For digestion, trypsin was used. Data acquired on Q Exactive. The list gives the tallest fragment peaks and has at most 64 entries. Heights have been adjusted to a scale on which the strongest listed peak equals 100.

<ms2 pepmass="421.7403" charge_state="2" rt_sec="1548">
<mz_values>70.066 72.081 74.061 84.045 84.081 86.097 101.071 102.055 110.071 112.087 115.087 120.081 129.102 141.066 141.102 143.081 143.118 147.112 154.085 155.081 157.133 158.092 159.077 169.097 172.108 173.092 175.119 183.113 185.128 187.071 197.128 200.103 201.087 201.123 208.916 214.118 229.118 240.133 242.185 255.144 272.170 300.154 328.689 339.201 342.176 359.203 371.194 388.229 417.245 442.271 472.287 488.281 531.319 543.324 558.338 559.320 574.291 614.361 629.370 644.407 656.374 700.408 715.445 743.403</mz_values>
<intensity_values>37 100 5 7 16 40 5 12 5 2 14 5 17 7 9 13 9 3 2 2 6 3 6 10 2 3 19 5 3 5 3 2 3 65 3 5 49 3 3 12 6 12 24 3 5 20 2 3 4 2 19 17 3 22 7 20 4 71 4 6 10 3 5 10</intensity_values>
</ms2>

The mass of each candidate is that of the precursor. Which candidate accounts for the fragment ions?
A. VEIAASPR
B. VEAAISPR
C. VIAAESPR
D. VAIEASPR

B fits best. b and y ion matches: 6 for A, 10 for B, 4 for C and 4 for D.

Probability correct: 99%
What each peak is: 175.119: y1 +R | 272.170: y2 +P | 359.203: y3 +S | 472.287: y4 +I | 543.324: y5 +A | 614.361: y6 +A | 743.403: y7 +E | 229.118: b2 +VE | 300.154: b3 +A | 371.194: b4 +A | 158.092: y1-NH3 | 255.144: y2-NH3 | 342.176: y3-NH3 | 201.123: a2 | 115.087: int(AA-CO) | 143.081: int(AA) | 157.133: int(AI-CO) | 173.092: int(EA-CO) | 185.128: int(AI) | 201.087: int(EA) | 70.066: immonium P | 72.081: immonium V | 84.045: immonium E-H2O | 86.097: immonium L/I | 102.055: immonium E | 112.087: immonium R-NH3